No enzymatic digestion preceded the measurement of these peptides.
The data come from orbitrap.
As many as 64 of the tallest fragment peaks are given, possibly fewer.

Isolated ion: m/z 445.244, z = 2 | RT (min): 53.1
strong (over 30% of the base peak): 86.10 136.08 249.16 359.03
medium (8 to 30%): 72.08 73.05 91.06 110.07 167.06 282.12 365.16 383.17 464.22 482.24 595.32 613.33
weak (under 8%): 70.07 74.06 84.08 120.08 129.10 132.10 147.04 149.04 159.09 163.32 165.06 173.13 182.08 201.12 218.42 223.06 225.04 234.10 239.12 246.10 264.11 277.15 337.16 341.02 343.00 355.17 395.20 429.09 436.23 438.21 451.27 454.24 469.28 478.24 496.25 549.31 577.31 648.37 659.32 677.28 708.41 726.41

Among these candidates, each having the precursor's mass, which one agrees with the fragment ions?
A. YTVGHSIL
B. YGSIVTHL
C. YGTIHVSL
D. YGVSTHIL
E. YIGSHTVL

It's E: YIGSHTVL. The counts of b and y ions that match are 3 for A, 3 for B, 2 for C, 2 for D and 6 for E.

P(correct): 0.90
Assigned peaks: imm. Y = 136.08, a2 = 249.16, imm. L/I = 86.10, int GSHT = 383.17, imm. H = 110.07, y6-18 = 595.32, imm. V = 72.08, int GSH = 282.12, y6 = 613.33, b2 = 277.15, y1 = 132.10, int HT = 239.12, y4-18 = 451.27, int TV-28 = 173.13, int GSH-18 = 264.11, parent-18^2 = 436.23, y7 = 726.41, y4 = 469.28, int TV = 201.12, b6 = 659.32, imm. T = 74.06, int IGSH = 395.20, y7-18 = 708.41